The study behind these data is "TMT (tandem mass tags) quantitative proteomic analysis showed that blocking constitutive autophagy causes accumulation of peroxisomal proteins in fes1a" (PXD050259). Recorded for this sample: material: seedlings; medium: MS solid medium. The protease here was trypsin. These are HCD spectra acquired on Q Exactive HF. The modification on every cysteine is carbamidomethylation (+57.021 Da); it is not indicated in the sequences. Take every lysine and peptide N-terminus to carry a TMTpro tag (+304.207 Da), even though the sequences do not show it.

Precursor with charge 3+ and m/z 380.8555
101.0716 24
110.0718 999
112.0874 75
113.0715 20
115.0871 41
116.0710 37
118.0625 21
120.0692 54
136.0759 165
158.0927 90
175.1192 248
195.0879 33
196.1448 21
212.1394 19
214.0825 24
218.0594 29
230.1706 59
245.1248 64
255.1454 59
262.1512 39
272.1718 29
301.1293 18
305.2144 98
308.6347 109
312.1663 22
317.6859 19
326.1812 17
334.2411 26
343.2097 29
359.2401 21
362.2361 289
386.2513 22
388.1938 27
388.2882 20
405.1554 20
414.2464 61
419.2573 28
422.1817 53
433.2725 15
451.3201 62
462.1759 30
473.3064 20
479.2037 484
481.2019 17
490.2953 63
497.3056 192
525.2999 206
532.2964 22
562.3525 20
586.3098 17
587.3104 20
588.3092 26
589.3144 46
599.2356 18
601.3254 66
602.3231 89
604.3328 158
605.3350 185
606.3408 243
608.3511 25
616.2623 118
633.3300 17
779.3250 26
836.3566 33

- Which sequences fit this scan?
  - GYHGCSR (0.99)

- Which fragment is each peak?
  175.12 [y1], 262.15 [y2], 422.18 [y3], 479.20 [y4], 616.26 [y5], 308.63 [y5 2+], 779.33 [y6], 362.24 [b1], 525.30 [b2], 158.09 [y1-NH3], 245.12 [y2-NH3], 405.16 [y3-NH3], 462.18 [y4-NH3], 599.24 [y5-NH3], 334.24 [a1], 497.31 [a2], 195.09 [int HG], 218.06 [int GC], 301.13 [int YH], 110.07 [imm. H], 112.09 [imm. R-NH3], 136.08 [imm. Y], 305.21 [tag ion]

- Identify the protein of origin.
  Glycine-rich protein 3 short isoform (GRP3S, Q9ZSJ6), residues 95 to 101; the same sequence is also encoded elsewhere (other genes: 4).

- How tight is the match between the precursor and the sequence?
  m/z (calc) = 380.8562; error = -1.7 ppm.